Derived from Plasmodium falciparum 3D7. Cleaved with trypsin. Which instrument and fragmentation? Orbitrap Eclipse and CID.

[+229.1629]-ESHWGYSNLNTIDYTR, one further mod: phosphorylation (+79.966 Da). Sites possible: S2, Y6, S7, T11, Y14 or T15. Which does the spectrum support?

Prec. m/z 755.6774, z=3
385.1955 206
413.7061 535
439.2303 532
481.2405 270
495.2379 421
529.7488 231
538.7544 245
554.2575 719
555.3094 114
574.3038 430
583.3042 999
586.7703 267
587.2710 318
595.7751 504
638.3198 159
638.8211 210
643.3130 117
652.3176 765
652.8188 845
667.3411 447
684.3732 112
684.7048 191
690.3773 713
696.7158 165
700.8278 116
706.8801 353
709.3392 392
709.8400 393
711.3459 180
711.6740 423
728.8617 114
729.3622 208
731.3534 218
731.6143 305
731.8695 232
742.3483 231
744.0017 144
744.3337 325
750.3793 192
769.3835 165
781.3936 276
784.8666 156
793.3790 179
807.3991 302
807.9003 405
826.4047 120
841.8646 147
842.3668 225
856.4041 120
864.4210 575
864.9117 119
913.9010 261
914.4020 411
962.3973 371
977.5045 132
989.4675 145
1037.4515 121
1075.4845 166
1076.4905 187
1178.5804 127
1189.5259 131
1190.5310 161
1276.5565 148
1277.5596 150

y3 at 439.2303, y4 at 554.2575 and y5 at 667.3411 can be explained by T11 but not by Y14. Localization to T11 is in line with b8^2 at 595.7751, b9^2 at 652.3176 and b10^2 at 709.3392; localization to S7 is not. A modification at T11 accounts for y3 at 439.2303, y4 at 554.2575 and y5 at 667.3411, whereas one at T15 does not. Result: site T11, [+229.1629]-ESHWGYSNLNT[+79.9663]IDYTR.

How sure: firm, 98%
Annotated peaks:
b4^2: 385.20
b5^2: 413.71
y3: 439.23
b6^2: 495.24
b7-H2O^2: 529.75
b7^2: 538.75
y4: 554.26
a3: 555.31
b3: 583.30
b8-H2O^2: 586.77
b8-H2O^2 iso1: 587.27
b8^2: 595.78
b9-H2O^2: 643.31
b9^2: 652.32
b9^2 iso1: 652.82
y5: 667.34
b10-NH3^2: 700.83
b10^2: 709.34
b10^2 iso1: 709.84
y6-H3PO4: 750.38
b4: 769.38
b12-H3PO4^2: 807.40
b12-H3PO4^2 iso1: 807.90
b5: 826.40
y13^2: 841.86
y13^2 iso1: 842.37
y7-H3PO4: 864.42
b13-H3PO4^2: 864.91
b13^2: 913.90
b13^2 iso1: 914.40
y7: 962.40
y8-H3PO4: 977.50
b6: 989.47
b15-NH3^2: 1037.45
y8: 1075.48
b7: 1076.49
y10-H3PO4: 1178.58
y9: 1189.53
y9 iso1: 1190.53
y10: 1276.56
y10 iso1: 1277.56